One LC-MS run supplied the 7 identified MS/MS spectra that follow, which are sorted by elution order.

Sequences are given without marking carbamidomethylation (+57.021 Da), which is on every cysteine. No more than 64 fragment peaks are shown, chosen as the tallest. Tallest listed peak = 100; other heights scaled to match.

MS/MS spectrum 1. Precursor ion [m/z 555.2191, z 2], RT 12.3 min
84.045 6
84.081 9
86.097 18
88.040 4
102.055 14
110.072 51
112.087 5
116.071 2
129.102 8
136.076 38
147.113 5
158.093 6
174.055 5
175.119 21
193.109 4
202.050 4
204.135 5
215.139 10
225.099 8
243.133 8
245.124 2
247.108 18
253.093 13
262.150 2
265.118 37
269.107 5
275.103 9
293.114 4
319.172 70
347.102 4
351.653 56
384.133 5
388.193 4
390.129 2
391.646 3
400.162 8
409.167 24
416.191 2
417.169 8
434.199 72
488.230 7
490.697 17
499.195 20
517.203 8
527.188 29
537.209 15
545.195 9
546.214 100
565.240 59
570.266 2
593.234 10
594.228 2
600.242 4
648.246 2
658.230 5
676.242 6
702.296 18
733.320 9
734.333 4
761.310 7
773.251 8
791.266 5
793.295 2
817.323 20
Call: EYDHMN(deam)GSR
Assignment confidence: 0.99
Precursor error: -0.7 ppm
Observed mass: 1108.424 Da
Residues the ladder does not order: none
Fragment assignments:
* 175.119 = y1+ +R
* 262.150 = y2+ +S
* 319.172 = y3+ +G
* 434.199 = y4+ +N(deam)
* 565.240 = y5+ +M
* 702.296 = y6+ +H
* 351.653 = y6++
* 817.323 = y7+ +D
* 409.167 = y7++
* 490.697 = y8++ +Y
* 293.114 = b2+ +EY
* 545.195 = b4+ +DH
* 676.242 = b5+ +M
* 791.266 = b6+ +N(deam)
* 158.093 = y1-NH3+
* 245.124 = y2-NH3+
* 416.191 = y4-H2O+
* 417.169 = y4-NH3+
* 400.162 = y7-H2O++
* 275.103 = b2-H2O+
* 390.129 = b3-H2O+
* 527.188 = b4-H2O+
* 658.230 = b5-H2O+
* 773.251 = b6-H2O+
* 102.055 = a1+
* 265.118 = a2+
* 517.203 = a4+
* 648.246 = a5+
* 546.214 = parent-H2O++
* 225.099 = int. DH-CO
* 253.093 = int. DH
* 269.107 = int. HM
* 384.133 = int. DHM
* 84.045 = imm E-H2O
* 88.040 = imm D
* 110.072 = imm H
* 112.087 = imm R-NH3
* 136.076 = imm Y

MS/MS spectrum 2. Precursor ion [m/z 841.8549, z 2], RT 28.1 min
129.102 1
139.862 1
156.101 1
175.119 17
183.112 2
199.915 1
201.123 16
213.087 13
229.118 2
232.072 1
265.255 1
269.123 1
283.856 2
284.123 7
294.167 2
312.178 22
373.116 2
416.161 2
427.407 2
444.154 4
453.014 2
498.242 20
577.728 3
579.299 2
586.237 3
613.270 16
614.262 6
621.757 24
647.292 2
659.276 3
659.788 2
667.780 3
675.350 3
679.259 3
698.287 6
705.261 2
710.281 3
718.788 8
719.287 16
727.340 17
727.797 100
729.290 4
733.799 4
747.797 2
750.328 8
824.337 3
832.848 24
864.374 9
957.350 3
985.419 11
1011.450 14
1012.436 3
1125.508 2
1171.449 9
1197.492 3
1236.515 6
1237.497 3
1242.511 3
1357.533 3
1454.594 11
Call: EVPDACFNHN(deam)GEHR
Assignment confidence: 0.99
Precursor error: +2.9 ppm
Observed mass: 1681.695 Da
Residues the ladder does not order: E1-V2, G11-E12
Fragment assignments:
* 175.119 = y1+ +R
* 312.178 = y2+ +H
* 498.242 = y4+ +GE
* 613.270 = y5+ +N(deam)
* 750.328 = y6+ +H
* 864.374 = y7+ +N
* 1011.450 = y8+ +F
* 586.237 = y9++ +C
* 1242.511 = y10+ +A
* 1357.533 = y11+ +D
* 1454.594 = y12+ +P
* 727.797 = y12++
* 229.118 = b2+ +EV
* 294.167 = y2-H2O+
* 577.728 = y9-NH3++
* 718.788 = y12-H2O++
* 719.287 = y12-NH3++
* 201.123 = a2+
* 832.848 = parent-H2O++
* 213.087 = int. PD
* 284.123 = int. PDA
* 444.154 = int. PDAC

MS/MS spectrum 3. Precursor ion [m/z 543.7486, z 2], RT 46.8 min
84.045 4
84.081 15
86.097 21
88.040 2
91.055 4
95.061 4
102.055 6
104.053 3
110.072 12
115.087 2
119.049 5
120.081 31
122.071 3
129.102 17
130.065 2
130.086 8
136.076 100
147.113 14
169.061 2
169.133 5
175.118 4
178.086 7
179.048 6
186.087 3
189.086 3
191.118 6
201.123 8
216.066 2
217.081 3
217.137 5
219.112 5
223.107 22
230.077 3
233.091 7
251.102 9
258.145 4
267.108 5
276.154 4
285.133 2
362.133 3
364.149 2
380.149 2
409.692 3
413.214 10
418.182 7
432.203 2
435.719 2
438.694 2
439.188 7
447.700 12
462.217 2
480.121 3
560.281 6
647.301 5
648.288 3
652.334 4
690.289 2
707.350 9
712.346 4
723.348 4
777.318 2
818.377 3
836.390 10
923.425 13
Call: YSEFFHEK
Assignment confidence: 0.99
Precursor error: +0.8 ppm
Observed mass: 1085.483 Da
Residues the ladder does not order: none
Fragment assignments:
* 147.113 = y1+ +K
* 276.154 = y2+ +E
* 413.214 = y3+ +H
* 560.281 = y4+ +F
* 707.350 = y5+ +F
* 836.390 = y6+ +E
* 923.425 = y7+ +S
* 462.217 = y7++
* 251.102 = b2+ +YS
* 380.149 = b3+ +E
* 129.102 = y1-H2O+
* 130.086 = y1-NH3+
* 258.145 = y2-H2O+
* 818.377 = y6-H2O+
* 409.692 = y6-H2O++
* 233.091 = b2-H2O+
* 362.133 = b3-H2O+
* 223.107 = a2+
* 189.086 = int. SE-CO
* 217.081 = int. SE
* 267.108 = int. HE
* 285.133 = int. FH
* 364.149 = int. SEF
* 432.203 = int. FFH
* 84.045 = imm E-H2O
* 84.081 = imm K-NH3
* 102.055 = imm E
* 110.072 = imm H
* 120.081 = imm F
* 136.076 = imm Y

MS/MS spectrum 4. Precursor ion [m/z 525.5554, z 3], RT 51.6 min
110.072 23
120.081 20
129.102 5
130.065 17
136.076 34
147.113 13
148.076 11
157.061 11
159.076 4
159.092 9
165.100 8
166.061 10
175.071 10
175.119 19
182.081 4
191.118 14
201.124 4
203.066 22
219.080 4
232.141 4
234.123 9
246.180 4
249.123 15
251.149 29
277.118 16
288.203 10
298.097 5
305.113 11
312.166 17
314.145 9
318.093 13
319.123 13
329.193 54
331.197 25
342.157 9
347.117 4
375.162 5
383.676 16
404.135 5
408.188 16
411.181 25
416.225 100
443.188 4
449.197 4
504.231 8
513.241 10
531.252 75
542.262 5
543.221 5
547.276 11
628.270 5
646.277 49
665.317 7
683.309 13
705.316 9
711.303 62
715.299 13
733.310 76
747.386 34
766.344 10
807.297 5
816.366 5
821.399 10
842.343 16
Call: IHCWGGMSDDSPGR
Assignment confidence: 0.99
Precursor error: +2.6 ppm
Observed mass: 1573.644 Da
Residues the ladder does not order: I1-H2, W4-G6
Fragment assignments:
* 175.119 = y1+ +R
* 232.141 = y2+ +G
* 329.193 = y3+ +P
* 165.100 = y3++
* 416.225 = y4+ +S
* 531.252 = y5+ +D
* 646.277 = y6+ +D
* 733.310 = y7+ +S
* 251.149 = b2+ +IH
* 411.181 = b3+ +C
* 711.303 = b6+ +WGG
* 842.343 = b7+ +M
* 312.166 = y3-NH3+
* 513.241 = y5-H2O+
* 628.270 = y6-H2O+
* 715.299 = y7-H2O+
* 683.309 = a6+
* 175.071 = int. SD-CO
* 203.066 = int. SD
* 219.080 = int. MS
* 298.097 = int. HC
* 318.093 = int. SDD
* 319.123 = int. CW-CO
* 347.117 = int. CW
* 404.135 = int. CWG
* 110.072 = imm H
* 159.092 = imm W

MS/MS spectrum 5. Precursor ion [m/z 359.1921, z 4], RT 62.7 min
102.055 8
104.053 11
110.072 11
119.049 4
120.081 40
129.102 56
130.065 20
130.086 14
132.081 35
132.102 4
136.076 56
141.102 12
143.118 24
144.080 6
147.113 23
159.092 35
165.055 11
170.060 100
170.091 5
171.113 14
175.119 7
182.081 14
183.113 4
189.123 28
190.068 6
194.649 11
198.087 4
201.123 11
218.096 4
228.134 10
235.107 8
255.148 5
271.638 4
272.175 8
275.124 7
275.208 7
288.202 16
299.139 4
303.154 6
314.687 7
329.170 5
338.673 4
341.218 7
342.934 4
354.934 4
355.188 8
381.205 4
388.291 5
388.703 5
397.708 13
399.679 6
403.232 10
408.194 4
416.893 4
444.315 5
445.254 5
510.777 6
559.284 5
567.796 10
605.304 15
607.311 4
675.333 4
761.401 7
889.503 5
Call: WLNMKDEELKK
Assignment confidence: 0.99
Precursor error: +0.6 ppm
Observed mass: 1432.739 Da
Residues the ladder does not order: W1-L2, D6-E8
Fragment assignments:
* 147.113 = y1+ +K
* 275.208 = y2+ +K
* 388.291 = y3+ +L
* 194.649 = y3++
* 761.401 = y6+ +DEE
* 381.205 = y6++
* 889.503 = y7+ +K
* 445.254 = y7++
* 510.777 = y8++ +M
* 567.796 = y9++ +N
* 129.102 = y1-H2O+
* 130.086 = y1-NH3+
* 314.687 = y5-H2O++
* 559.284 = y9-NH3++
* 272.175 = a2+
* 354.934 = parent-NH3++++
* 102.055 = imm E
* 104.053 = imm M
* 159.092 = imm W

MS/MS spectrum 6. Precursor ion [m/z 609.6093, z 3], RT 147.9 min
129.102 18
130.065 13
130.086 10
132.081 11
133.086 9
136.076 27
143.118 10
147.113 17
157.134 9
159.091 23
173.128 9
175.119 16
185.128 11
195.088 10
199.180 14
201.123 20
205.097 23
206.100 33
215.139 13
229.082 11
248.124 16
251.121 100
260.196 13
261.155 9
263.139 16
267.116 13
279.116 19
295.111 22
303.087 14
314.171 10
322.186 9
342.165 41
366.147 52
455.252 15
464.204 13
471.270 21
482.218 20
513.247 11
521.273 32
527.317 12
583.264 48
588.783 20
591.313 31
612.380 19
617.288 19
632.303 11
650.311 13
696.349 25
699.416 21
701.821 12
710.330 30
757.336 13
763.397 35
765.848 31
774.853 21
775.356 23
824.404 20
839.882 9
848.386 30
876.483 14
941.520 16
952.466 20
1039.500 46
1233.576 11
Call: MFEWGHSQQITCFR
Assignment confidence: 0.99
Precursor error: +1.8 ppm
Observed mass: 1825.806 Da
Residues the ladder does not order: none
Fragment assignments:
* 175.119 = y1+ +R
* 322.186 = y2+ +F
* 482.218 = y3+ +C
* 583.264 = y4+ +T
* 696.349 = y5+ +I
* 824.404 = y6+ +Q
* 952.466 = y7+ +Q
* 1039.500 = y8+ +S
* 588.783 = y9++ +H
* 1233.576 = y10+ +G
* 617.288 = y10++
* 710.330 = y11++ +W
* 774.853 = y12++ +E
* 848.386 = y13++ +F
* 279.116 = b2+ +MF
* 464.204 = y3-H2O+
* 701.821 = y11-NH3++
* 765.848 = y12-H2O++
* 839.882 = y13-NH3++
* 251.121 = a2+
* 195.088 = int. GH
* 215.139 = int. IT
* 159.091 = imm W
* 775.356 = y12++ 13C

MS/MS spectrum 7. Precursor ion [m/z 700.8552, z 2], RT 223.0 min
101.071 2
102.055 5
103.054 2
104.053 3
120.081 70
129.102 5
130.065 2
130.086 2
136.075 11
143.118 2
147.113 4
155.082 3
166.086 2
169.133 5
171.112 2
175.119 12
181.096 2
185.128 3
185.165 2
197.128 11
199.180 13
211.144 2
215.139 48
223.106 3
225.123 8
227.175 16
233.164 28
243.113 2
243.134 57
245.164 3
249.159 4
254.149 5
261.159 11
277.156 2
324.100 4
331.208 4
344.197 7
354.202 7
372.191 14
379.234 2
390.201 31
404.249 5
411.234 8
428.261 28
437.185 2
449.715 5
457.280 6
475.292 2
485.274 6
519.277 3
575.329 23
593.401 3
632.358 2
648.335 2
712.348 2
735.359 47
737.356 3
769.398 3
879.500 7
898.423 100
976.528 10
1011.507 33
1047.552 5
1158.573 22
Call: ELFIYCFPGVR
Assignment confidence: 0.99
Precursor error: +0.0 ppm
Observed mass: 1399.696 Da
Residues the ladder does not order: E1-L2, G9-V10
Fragment assignments:
* 175.119 = y1+ +R
* 331.208 = y3+ +GV
* 428.261 = y4+ +P
* 575.329 = y5+ +F
* 735.359 = y6+ +C
* 898.423 = y7+ +Y
* 449.715 = y7++
* 1011.507 = y8+ +I
* 1158.573 = y9+ +F
* 243.134 = b2+ +EL
* 390.201 = b3+ +F
* 411.234 = y4-NH3+
* 225.123 = b2-H2O+
* 372.191 = b3-H2O+
* 485.274 = b4-H2O+
* 648.335 = b5-H2O+
* 102.055 = a1+
* 215.139 = a2+
* 155.082 = int. PG
* 233.164 = int. LF-CO
* 249.159 = int. IY-CO
* 254.149 = int. PGV
* 261.159 = int. LF
* 277.156 = int. IY
* 324.100 = int. YC
* 437.185 = int. IYC
* 120.081 = imm F
* 136.075 = imm Y

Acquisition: Organism of origin: Homo sapiens. Experimental condition: material: peripheral blood mononuclear cell nuclear extract; treatment: none (nuclear proteome); extract: nuclear extract, FASP digest; method: label-free, SAX fractionation; fraction: SAX pH 6. Enzyme: trypsin. Frag. method: HCD.